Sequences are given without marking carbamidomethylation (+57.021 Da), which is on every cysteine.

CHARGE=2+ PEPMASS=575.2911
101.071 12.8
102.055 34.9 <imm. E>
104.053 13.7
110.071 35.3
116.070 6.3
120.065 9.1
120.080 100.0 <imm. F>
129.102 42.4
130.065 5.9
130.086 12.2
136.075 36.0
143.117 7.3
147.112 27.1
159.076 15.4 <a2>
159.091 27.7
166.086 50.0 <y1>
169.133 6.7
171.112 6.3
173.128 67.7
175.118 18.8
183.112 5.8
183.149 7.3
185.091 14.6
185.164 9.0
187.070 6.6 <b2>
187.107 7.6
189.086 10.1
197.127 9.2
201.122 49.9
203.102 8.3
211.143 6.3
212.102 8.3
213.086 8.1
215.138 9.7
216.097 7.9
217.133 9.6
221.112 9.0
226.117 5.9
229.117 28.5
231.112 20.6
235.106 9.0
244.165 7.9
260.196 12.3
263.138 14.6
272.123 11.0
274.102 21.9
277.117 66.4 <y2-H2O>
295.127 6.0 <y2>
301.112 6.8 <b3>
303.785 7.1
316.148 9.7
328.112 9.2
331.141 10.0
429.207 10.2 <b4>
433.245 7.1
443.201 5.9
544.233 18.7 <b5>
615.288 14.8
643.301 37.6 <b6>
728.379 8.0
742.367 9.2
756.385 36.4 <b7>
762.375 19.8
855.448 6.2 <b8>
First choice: DANKDVIVEF, probability 99%
Theoretical neutral mass: 1148.5714 Da
Matched intensity: 35%
Bonds covered: 8 of 9
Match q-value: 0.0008
Protein match: protein disulfide-isomerase (LOC116305384, A0A6P8IV09)
Location: 157-166
Termini: one end was not made by the enzyme

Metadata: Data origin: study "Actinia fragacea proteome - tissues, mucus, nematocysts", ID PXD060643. Sample source (organism): Actinia fragacea. Experimental condition: extract: SDT buffer protein extract, trypsin digest. Peptides were generated by digestion with trypsin. Which instrument and fragmentation? Q Exactive HF and HCD.